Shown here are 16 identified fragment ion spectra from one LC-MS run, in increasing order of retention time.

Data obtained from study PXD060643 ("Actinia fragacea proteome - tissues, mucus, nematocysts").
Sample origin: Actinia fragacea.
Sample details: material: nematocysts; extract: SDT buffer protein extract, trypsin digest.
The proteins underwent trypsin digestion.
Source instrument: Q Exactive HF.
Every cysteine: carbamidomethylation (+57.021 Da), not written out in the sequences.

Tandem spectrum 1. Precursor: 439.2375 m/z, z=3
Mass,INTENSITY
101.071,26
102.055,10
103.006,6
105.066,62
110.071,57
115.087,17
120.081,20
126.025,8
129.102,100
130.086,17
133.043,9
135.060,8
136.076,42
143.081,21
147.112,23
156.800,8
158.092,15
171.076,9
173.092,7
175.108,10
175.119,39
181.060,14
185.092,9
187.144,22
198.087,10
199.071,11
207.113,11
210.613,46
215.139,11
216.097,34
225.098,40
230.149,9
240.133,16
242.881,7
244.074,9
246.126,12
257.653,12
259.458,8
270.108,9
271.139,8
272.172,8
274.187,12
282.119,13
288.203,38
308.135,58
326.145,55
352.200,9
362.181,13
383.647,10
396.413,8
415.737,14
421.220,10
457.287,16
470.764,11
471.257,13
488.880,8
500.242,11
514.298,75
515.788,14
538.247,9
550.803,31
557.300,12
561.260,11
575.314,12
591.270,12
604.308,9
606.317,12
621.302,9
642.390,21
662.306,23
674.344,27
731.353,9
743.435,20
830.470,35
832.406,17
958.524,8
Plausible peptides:
* SQAAQSTKPEIR (prob. 0.99)
Marked peaks: imm Q (101.071) | imm E (102.055) | y1-17 (158.092) | y1 (175.119) | b2-18 (198.087) | b2-17 (199.071) | b2 (216.097) | y4^2 (257.653) | b3-17 (270.108) | QAA internal (271.139) | y2 (288.203) | y7^2 (415.737) | y8-18^2 (470.764) | y8-17^2 (471.257) | y4 (514.298) | y10^2 (550.803) | y11-17^2 (606.317) | y5 (642.390) | y6 (743.435) | y7 (830.470) | y8 (958.524)

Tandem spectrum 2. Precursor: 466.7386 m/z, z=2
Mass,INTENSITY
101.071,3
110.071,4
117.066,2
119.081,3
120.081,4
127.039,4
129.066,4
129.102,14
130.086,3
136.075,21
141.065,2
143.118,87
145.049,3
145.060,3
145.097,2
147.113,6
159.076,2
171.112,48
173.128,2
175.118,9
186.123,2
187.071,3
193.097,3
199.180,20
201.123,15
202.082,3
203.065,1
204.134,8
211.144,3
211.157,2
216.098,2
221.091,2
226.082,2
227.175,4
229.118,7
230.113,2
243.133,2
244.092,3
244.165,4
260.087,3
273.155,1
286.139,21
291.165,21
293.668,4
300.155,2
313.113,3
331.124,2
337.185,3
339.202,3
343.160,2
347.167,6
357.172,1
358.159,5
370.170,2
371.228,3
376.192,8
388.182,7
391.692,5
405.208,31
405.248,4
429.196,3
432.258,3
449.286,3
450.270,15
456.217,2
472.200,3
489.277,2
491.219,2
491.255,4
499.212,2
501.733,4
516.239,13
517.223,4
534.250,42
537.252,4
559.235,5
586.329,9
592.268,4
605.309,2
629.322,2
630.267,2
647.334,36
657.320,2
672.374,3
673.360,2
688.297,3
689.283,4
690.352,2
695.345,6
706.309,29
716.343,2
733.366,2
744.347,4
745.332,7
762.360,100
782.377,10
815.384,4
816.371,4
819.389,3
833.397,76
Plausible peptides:
* VADIENSGK (prob. 0.99)
Marked peaks: SG-28 internal (117.066) | y1-18 (129.102) | y1-17 (130.086) | a2 (143.118) | SG internal (145.060) | y1 (147.113) | AD-28 internal (159.076) | b2 (171.112) | y2-18 (186.123) | AD internal (187.071) | DI-28 internal (201.123) | NS internal (202.082) | y2 (204.134) | EN-28 internal (216.098) | EN-18 internal (226.082) | DI internal (229.118) | IE internal (243.133) | EN internal (244.092) | y3-18 (273.155) | b3 (286.139) | y3 (291.165) | ADI internal (300.155) | ENS-18 internal (313.113) | ENS internal (331.124) | DIE internal (358.159) | y4-17 (388.182) | y4 (405.208) | ADIE internal (429.196) | DIEN internal (472.200) | y5-18 (516.239) | y5-17 (517.223) | y5 (534.250) | y6-18 (629.322) | y6 (647.334) | y7-18 (744.347) | y7-17 (745.332) | y7 (762.360) | y8-18 (815.384) | y8-17 (816.371) | y8 (833.397)

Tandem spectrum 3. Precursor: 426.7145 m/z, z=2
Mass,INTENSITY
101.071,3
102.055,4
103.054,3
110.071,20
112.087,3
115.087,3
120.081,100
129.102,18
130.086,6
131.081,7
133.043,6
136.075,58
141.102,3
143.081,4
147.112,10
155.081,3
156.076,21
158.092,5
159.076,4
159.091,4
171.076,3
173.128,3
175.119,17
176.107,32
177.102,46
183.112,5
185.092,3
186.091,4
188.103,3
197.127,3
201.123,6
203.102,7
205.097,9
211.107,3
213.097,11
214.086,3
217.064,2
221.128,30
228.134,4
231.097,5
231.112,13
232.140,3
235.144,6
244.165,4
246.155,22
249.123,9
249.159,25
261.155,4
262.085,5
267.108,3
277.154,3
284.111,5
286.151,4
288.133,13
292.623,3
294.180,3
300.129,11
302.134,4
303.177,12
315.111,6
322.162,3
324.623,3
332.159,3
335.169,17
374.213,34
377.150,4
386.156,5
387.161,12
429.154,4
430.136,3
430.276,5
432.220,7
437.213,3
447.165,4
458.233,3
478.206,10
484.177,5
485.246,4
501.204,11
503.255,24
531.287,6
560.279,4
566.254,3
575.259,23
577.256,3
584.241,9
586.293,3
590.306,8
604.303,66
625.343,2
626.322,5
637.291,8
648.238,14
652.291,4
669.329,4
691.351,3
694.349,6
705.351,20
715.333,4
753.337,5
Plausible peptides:
* FTTEAAGR (prob. 0.99)
Marked peaks: imm E (102.055) | imm R-17 (112.087) | imm F (120.081) | y1-17 (158.092) | y1 (175.119) | a2 (221.128) | b2-18 (231.112) | y2 (232.140) | b2 (249.123) | y3-17 (286.151) | TEA internal (302.134) | y3 (303.177) | b3-18 (332.159) | y4 (374.213) | y5-18 (485.246) | y5 (503.255) | y6-18 (586.293) | y6 (604.303) | y7 (705.351)

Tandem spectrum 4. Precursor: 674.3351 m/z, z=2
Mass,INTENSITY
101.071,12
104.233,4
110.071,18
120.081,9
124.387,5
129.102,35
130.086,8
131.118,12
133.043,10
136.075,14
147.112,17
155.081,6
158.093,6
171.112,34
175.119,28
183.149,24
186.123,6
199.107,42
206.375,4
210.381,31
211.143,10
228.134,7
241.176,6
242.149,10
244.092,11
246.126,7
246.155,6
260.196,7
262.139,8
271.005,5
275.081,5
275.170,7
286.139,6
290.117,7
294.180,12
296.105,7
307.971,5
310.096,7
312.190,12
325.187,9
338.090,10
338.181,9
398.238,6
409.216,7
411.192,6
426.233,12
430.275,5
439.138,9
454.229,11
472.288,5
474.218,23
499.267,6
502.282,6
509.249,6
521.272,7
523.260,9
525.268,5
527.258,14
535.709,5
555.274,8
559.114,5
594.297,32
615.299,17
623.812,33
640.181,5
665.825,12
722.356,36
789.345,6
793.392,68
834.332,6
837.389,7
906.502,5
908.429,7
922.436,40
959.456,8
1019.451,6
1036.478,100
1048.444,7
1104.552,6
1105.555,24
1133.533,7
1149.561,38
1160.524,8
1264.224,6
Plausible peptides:
* TPLNEAQANYAR (prob. 0.99)
Marked peaks: imm Q (101.071) | imm Y (136.075) | y1-17 (158.093) | a2 (171.112) | y1 (175.119) | PL-28 internal (183.149) | b2 (199.107) | PL internal (211.143) | LN internal (228.134) | NE internal (244.092) | y2 (246.155) | b3-18 (294.180) | b3 (312.190) | PLN internal (325.187) | a4 (398.238) | y3 (409.216) | b4 (426.233) | PLNE internal (454.229) | y4 (523.260) | PLNEA internal (525.268) | b5 (555.274) | y5 (594.297) | y11-17^2 (615.299) | y11^2 (623.812) | precursor-17^2 (665.825) | y6 (722.356) | y7 (793.392) | y8 (922.436) | y9-17 (1019.451) | y9 (1036.478) | y10 (1149.561)

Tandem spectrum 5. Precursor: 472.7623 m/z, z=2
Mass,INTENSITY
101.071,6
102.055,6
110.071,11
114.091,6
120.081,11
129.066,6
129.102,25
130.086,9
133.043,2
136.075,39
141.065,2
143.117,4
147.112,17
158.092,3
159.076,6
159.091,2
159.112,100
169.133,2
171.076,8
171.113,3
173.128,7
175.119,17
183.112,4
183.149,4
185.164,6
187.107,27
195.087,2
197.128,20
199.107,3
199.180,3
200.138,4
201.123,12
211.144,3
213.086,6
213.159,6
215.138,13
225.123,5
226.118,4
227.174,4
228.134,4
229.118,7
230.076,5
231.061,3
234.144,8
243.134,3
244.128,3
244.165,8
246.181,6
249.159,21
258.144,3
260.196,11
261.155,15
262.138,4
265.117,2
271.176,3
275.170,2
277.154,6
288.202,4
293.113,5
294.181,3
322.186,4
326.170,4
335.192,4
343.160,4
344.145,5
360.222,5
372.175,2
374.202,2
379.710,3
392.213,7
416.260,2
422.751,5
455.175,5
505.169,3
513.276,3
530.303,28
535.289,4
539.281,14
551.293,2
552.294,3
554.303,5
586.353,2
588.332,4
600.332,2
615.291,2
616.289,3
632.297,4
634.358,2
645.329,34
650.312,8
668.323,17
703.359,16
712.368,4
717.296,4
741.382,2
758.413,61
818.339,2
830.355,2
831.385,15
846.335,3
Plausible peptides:
* SVLDNQLR (prob. 0.99)
Marked peaks: imm Q (101.071) | y1-17 (158.092) | a2 (159.112) | y1 (175.119) | b2 (187.107) | y2-17 (271.176) | y2 (288.202) | LDN internal (343.160) | y6^2 (379.710) | y3 (416.260) | y4-17 (513.276) | y4 (530.303) | y5 (645.329) | y6-17 (741.382) | y6 (758.413)
Further peaks fit a co-eluting peptide: IYEFGTSK, 2+, precursor 472.74. Ions: y1 (147.112) | y2 (234.144) | b2 (277.154) | y3 (335.192) | y4 (392.213) | y5 (539.281) | y6 (668.323) | y7 (831.385)

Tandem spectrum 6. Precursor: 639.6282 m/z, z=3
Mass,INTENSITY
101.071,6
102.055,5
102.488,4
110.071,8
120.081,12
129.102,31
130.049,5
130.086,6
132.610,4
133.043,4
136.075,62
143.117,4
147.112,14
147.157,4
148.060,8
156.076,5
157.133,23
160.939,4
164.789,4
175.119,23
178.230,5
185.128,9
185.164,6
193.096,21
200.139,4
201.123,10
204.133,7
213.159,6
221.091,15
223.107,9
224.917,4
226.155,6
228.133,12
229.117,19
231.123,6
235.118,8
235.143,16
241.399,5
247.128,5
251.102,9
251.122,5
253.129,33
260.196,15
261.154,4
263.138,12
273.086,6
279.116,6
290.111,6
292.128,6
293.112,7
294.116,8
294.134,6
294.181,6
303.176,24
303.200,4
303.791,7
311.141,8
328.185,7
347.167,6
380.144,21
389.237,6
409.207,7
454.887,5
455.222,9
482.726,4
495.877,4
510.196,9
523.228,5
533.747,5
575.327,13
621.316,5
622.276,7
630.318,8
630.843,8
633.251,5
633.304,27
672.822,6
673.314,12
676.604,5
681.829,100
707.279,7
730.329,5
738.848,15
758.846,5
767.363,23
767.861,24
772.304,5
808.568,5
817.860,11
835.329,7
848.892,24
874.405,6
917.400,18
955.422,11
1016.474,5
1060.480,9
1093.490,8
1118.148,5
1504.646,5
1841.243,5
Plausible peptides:
* GYYGNPPGRPGYYGDGAR (prob. 0.90)
Marked peaks: imm Y (136.075) | y1 (175.119) | a2 (193.096) | b2 (221.091) | y3 (303.176) | y12^2 (633.304) | y13-18^2 (672.822) | y13-17^2 (673.314) | y13^2 (681.829) | y14^2 (738.848) | y15-17^2 (758.846) | y15^2 (767.363) | y15^2+i (767.861) | y16^2 (848.892) | y9 (955.422)

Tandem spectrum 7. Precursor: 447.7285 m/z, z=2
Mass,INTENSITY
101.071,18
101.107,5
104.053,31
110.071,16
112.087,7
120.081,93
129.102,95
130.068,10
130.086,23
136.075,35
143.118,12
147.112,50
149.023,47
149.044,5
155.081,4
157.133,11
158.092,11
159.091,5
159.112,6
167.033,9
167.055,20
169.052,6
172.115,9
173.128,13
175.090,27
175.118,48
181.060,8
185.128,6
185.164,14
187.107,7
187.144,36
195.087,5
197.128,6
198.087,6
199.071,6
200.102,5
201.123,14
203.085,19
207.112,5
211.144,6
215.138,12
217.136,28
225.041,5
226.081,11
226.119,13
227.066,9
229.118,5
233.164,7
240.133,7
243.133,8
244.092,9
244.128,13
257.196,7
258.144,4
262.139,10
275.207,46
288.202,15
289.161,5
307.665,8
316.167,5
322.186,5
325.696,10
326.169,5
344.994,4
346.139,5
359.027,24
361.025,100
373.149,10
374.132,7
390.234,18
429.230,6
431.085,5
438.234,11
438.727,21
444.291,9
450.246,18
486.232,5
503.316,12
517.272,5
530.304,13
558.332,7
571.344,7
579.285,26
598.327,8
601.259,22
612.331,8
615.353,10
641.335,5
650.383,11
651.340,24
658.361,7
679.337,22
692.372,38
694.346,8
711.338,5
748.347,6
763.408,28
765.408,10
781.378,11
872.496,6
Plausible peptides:
* MALEFQR (prob. 0.95)
Marked peaks: imm Q (101.071) | imm M (104.053) | imm R-17 (112.087) | imm F (120.081) | y1-17 (158.092) | a2 (175.090) | y1 (175.118) | b2 (203.085) | b3 (316.167) | precursor-18^2 (438.727) | y3 (450.246) | y4 (579.285) | y5 (692.372) | y6 (763.408)

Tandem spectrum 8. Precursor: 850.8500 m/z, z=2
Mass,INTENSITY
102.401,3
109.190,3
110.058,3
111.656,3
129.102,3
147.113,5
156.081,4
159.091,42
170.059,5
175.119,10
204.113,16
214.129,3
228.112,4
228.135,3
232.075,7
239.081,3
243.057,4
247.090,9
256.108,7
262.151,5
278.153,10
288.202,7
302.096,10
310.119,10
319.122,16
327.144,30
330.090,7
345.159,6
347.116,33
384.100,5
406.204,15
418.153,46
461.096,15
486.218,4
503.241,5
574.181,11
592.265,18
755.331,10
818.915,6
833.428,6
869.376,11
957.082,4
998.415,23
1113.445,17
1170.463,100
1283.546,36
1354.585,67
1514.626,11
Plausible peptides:
* WCAIGDENYGEGSSR (prob. 0.99)
Marked peaks: imm W (159.091) | y1 (175.119) | CA internal (232.075) | y2 (262.151) | GDE internal (302.096) | a2 (319.122) | CAI internal (345.159) | b2 (347.116) | y4 (406.204) | b3 (418.153) | y6 (592.265) | y7 (755.331) | y8 (869.376) | y9 (998.415) | y10 (1113.445) | y11 (1170.463) | y12 (1283.546) | y13 (1354.585) | y14 (1514.626)

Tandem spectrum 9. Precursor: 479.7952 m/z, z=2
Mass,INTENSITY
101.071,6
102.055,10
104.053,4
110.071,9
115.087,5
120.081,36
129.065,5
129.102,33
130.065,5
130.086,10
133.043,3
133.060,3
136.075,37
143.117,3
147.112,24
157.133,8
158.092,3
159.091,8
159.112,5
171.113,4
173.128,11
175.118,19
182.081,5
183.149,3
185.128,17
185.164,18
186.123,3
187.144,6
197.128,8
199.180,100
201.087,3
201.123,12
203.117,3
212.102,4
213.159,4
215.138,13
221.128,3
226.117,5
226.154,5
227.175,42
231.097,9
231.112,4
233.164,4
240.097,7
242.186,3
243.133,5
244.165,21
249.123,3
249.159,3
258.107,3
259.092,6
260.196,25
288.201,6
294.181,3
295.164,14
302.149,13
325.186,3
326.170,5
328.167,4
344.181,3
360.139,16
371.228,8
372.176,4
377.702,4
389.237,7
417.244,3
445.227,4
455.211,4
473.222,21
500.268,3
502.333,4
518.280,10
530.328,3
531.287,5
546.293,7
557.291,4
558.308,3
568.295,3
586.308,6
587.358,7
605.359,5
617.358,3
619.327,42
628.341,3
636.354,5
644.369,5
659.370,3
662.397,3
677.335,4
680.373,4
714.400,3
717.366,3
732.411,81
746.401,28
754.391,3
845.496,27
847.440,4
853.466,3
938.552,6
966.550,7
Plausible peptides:
* ILITEELK (prob. 0.99)
Marked peaks: imm E (102.055) | y1-18 (129.102) | y1-17 (130.086) | y1 (147.112) | a2 (199.180) | b2 (227.175) | y2-18 (242.186) | y2 (260.196) | ITE-18 internal (326.170) | ITE internal (344.181) | TEE internal (360.139) | y3-18 (371.228) | EEL internal (372.176) | y3 (389.237) | ITEE internal (473.222) | y4-18 (500.268) | y4 (518.280) | y5 (619.327) | y6-18 (714.400) | y6 (732.411) | y7 (845.496)

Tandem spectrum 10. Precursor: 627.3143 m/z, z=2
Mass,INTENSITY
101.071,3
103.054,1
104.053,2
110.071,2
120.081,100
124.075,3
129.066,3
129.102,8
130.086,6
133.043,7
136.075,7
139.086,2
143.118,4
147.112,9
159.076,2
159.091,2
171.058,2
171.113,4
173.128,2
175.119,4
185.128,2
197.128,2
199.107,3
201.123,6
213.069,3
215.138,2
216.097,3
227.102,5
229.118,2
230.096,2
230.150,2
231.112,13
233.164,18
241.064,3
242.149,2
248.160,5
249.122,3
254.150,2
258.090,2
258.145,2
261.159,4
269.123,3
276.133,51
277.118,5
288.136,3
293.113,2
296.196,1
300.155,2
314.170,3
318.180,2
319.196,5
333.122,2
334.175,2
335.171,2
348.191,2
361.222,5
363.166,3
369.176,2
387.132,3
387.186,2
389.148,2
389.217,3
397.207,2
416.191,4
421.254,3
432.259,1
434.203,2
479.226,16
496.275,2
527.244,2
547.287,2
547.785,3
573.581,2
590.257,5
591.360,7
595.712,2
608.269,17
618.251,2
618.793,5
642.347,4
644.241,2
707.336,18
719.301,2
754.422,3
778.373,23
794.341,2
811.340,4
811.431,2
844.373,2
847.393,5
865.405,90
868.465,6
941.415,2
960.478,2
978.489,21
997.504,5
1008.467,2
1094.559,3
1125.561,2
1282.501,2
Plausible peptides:
* GAFISAVECATK (prob. 0.99)
Marked peaks: a2 (101.071) | imm F (120.081) | b2 (129.066) | y1-18 (129.102) | y1-17 (130.086) | imm C(cam) (133.043) | AV-28 internal (143.118) | y1 (147.112) | SA internal (159.076) | AV internal (171.113) | IS-28 internal (173.128) | IS internal (201.123) | VE internal (229.118) | y2-18 (230.150) | FI-28 internal (233.164) | y2 (248.160) | SAV internal (258.145) | FI internal (261.159) | b3 (276.133) | AVE internal (300.155) | y3 (319.196) | CAT internal (333.122) | FIS internal (348.191) | a4 (361.222) | SAVE internal (387.186) | VEC internal (389.148) | b4 (389.217) | y4 (479.226) | b6 (547.287) | y5-18 (590.257) | y5 (608.269) | precursor-17^2 (618.793) | y6 (707.336) | y7 (778.373) | y8-18 (847.393) | y8 (865.405) | y9-18 (960.478) | y9 (978.489) | y10 (1125.561)

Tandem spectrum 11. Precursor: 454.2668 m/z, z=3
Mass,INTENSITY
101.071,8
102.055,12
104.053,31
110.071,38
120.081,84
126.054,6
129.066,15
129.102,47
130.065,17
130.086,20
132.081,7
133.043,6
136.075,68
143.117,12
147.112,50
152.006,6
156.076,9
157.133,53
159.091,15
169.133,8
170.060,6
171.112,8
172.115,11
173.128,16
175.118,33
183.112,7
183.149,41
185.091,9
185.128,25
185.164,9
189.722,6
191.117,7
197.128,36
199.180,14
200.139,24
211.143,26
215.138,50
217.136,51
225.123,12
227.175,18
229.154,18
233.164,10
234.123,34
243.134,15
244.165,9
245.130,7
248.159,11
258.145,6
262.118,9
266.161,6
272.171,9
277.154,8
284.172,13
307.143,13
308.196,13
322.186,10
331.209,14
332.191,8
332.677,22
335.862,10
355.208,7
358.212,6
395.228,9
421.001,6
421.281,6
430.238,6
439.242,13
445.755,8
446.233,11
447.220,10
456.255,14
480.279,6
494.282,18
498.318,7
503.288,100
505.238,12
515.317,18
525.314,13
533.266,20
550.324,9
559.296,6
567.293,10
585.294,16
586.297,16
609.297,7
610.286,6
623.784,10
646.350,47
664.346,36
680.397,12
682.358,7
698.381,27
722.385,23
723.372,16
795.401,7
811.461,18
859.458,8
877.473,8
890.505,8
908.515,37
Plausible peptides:
* EIIPPLLETAHK (prob. 0.99)
Marked peaks: a1 (102.055) | imm H (110.071) | y1-18 (129.102) | y1-17 (130.086) | y1 (147.112) | a2 (215.138) | b2-18 (225.123) | b2 (243.134) | y2-18 (266.161) | y2 (284.172) | IPP internal (308.196) | y9^3 (335.862) | y3 (355.208) | IIPP internal (421.281) | y8-18^2 (445.755) | y4 (456.255) | y9-18^2 (494.282) | y9^2 (503.288) | b5 (550.324) | y5-18 (567.293) | y5 (585.294) | y6 (698.381) | y7 (811.461) | y8-18 (890.505) | y8 (908.515)

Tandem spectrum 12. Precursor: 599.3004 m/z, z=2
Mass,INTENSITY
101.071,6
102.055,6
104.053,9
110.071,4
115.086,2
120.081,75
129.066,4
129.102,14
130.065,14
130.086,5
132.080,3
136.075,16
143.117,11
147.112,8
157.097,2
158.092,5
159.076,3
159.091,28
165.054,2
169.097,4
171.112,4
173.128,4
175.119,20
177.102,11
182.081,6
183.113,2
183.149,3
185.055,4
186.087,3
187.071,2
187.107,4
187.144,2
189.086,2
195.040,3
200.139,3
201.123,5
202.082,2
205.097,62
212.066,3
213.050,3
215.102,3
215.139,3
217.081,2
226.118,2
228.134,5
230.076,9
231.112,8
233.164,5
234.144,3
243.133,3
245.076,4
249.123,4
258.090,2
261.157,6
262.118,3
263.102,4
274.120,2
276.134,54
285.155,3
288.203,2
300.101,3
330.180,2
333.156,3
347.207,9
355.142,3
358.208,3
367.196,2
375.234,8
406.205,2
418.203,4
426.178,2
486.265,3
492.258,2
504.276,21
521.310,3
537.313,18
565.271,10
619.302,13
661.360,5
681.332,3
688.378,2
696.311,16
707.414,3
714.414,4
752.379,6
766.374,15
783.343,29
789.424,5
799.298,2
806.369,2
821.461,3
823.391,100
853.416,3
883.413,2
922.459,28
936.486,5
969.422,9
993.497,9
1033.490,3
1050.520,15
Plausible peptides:
* FGAVGFDESLR (prob. 0.99)
Marked peaks: GA-28 internal (101.071) | imm E (102.055) | imm F (120.081) | GA internal (129.066) | VG-28 internal (129.102) | AV-28 internal (143.117) | VG internal (157.097) | y1-17 (158.092) | AV internal (171.112) | SL-28 internal (173.128) | y1 (175.119) | a2 (177.102) | SL-18 internal (183.113) | ES-28 internal (189.086) | SL internal (201.123) | b2 (205.097) | ES internal (217.081) | GAV internal (228.134) | DE internal (245.076) | FD internal (263.102) | b3 (276.134) | GAVG internal (285.155) | y2 (288.203) | y3-17 (358.208) | y3 (375.234) | y4-18 (486.265) | y4 (504.276) | y5 (619.302) | y6 (766.374) | y7-17 (806.369) | y7 (823.391) | y8 (922.459) | y9 (993.497) | y10-17 (1033.490) | y10 (1050.520)
Further peaks fit a co-eluting peptide: QGMMACLFNK, 2+, precursor 600.27. Ions: y1 (147.112) | b2 (186.087) | y2 (261.157) | y4 (521.310) | y5 (681.332) | y6 (752.379) | y7 (883.413)

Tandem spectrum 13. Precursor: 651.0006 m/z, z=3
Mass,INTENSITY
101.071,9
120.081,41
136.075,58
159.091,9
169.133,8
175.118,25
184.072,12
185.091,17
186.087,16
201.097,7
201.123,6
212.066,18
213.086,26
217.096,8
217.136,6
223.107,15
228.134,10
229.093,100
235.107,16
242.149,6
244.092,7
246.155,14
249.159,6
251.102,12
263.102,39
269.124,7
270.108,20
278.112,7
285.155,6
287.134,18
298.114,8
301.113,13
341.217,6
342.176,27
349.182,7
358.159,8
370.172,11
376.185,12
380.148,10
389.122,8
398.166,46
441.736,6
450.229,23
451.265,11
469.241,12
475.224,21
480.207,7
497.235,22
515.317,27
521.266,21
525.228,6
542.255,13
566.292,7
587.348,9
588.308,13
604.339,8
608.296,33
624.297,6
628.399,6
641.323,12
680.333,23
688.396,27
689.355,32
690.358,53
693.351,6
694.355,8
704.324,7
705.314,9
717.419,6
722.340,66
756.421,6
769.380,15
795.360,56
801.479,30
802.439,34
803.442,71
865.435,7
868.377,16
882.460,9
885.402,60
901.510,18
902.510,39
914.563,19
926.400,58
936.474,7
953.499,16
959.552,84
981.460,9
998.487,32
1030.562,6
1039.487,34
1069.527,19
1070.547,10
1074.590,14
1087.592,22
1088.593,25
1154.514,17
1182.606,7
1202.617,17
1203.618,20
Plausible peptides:
* ANDQLVQLALYNSATSSR (prob. 0.99)
Marked peaks: imm Q (101.071) | imm Y (136.075) | y1 (175.118) | b2 (186.087) | b3 (301.113) | QLV internal (341.217) | y3 (349.182) | y4 (450.229) | y5 (521.266) | b5-17 (525.228) | b5 (542.255) | y6 (608.296) | b6-17 (624.297) | b6 (641.323) | y7-18 (704.324) | y7-17 (705.314) | y7 (722.340) | b7 (769.380) | b8-17 (865.435) | y8-17 (868.377) | b8 (882.460) | y8 (885.402) | b9-17 (936.474) | b9 (953.499) | y9-17 (981.460) | y9 (998.487) | y10 (1069.527) | y11 (1182.606)

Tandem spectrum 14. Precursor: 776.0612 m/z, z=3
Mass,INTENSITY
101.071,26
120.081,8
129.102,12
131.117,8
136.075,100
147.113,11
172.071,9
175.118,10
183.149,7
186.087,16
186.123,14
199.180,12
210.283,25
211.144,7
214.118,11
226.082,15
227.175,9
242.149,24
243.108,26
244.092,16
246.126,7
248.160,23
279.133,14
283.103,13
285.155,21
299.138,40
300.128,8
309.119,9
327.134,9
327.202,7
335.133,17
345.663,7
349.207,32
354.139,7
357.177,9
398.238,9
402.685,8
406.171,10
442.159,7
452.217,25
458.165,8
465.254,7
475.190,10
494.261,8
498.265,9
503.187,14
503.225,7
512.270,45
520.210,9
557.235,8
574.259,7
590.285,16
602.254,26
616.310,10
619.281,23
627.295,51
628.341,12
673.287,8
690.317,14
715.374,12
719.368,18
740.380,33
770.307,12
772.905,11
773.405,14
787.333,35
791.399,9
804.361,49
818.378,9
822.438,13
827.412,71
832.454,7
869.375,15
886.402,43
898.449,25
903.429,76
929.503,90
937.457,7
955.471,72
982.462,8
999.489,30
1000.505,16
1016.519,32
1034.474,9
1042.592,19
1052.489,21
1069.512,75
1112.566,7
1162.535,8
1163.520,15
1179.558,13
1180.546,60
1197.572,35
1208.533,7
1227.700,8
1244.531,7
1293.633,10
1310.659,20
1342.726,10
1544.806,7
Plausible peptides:
* YYDQLVAMDGKLPISESQIR (prob. 0.99)
Marked peaks: imm Q (101.071) | imm Y (136.075) | y1 (175.118) | a2 (299.138) | b2-18 (309.119) | b2 (327.134) | DQL internal (357.177) | b3 (442.159) | y8^2 (465.254) | y6 (719.368) | y14^2 (772.905) | y14^2+i (773.405) | y15^2 (822.438) | y7 (832.454) | y8 (929.503) | y9 (1042.592) | y11 (1227.700) | y12 (1342.726) | y14 (1544.806)

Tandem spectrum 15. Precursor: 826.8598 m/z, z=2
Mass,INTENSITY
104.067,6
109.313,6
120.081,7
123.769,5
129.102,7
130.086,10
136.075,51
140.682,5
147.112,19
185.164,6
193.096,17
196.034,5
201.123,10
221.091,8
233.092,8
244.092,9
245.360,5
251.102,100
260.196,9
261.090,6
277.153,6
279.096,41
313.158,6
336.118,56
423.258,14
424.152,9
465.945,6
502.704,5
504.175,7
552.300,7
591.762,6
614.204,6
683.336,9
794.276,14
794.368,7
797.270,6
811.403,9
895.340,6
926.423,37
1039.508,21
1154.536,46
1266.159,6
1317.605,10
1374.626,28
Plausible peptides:
* DYGYDIDQMEYLK (prob. 0.99)
Marked peaks: y1-18 (129.102) | y1-17 (130.086) | imm Y (136.075) | y1 (147.112) | YG-28 internal (193.096) | YG internal (221.091) | DQ internal (244.092) | a2 (251.102) | y2 (260.196) | b2-18 (261.090) | YL internal (277.153) | b2 (279.096) | b3 (336.118) | y3 (423.258) | MEY internal (424.152) | DQME internal (504.175) | y4 (552.300) | b5 (614.204) | y5 (683.336) | y6-17 (794.368) | y6 (811.403) | y7 (926.423) | y8 (1039.508) | y9 (1154.536) | y10 (1317.605) | y11 (1374.626)

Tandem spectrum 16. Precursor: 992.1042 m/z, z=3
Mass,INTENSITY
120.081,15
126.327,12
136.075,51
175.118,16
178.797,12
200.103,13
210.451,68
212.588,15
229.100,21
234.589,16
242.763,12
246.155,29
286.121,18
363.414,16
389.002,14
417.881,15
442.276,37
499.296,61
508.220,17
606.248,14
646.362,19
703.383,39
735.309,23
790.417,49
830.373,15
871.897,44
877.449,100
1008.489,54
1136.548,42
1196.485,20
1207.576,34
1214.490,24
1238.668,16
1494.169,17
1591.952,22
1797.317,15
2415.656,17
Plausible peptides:
* AYSGSGTSTDASFPMGSYAQMSSGFGPVAR (prob. 0.90)
Marked peaks: imm F (120.081) | imm Y (136.075) | y1 (175.118) | AQ internal (200.103) | PM internal (229.100) | y2 (246.155) | PMG internal (286.121) | y4 (442.276) | y5 (499.296) | b7-18 (606.248) | y6 (646.362) | y7 (703.383) | y8 (790.417) | y17^2 (871.897) | y9 (877.449) | y10 (1008.489) | y11 (1136.548) | y12 (1207.576) | b13-18 (1214.490)